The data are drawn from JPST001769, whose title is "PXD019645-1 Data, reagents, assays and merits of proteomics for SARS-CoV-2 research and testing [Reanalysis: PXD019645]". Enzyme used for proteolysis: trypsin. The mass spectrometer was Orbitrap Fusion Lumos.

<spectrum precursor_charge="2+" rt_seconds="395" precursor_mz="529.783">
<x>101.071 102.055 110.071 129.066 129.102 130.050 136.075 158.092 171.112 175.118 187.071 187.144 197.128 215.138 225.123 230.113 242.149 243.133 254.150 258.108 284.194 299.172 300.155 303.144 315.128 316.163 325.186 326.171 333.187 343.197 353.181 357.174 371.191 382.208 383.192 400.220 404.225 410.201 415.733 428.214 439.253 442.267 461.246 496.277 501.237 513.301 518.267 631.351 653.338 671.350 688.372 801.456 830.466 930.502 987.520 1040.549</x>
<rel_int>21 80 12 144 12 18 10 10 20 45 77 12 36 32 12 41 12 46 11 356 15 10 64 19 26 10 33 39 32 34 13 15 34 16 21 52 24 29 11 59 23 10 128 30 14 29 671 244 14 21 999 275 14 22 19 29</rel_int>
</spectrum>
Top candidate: AGELGLGGAGTR (0.99)
PTMs: none; Intensity explained: 89%; Cleavages seen: 10 of 11; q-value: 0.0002; Observed mass: 1057.551 Da; Order not fixed by the main ion series: G10-T11
Peak identities: 101.071 (a(2)) | 102.055 (immonium E) | 129.066 (b(2)) | 158.092 (y(1)-NH3) | 171.112 (internal-LG) | 175.118 (y(1)) | 187.071 (internal-GE) | 215.138 (internal-EL-CO) | 225.123 (internal-EL-H2O) | 230.113 (a(3)) | 243.133 (internal-EL) | 258.108 (b(3)) | 284.194 (internal-LGL) | 299.172 (internal-LGGA) | 300.155 (internal-GEL) | 316.163 (y(3)-NH3) | 333.187 (y(3)) | 343.197 (a(4)) | 353.181 (b(4)-H2O) | 357.174 (internal-GELG) | 371.191 (b(4)) | 400.220 (a(5)) | 404.225 (y(4)) | 410.201 (b(5)-H2O) | 428.214 (b(5)) | 461.246 (y(5)) | 501.237 (y(6)-NH3) | 518.267 (y(6)) | 631.351 (y(7)) | 671.350 (y(8)-NH3) | 688.372 (y(8)) | 801.456 (y(9)) | 930.502 (y(10)) | 987.520 (y(11))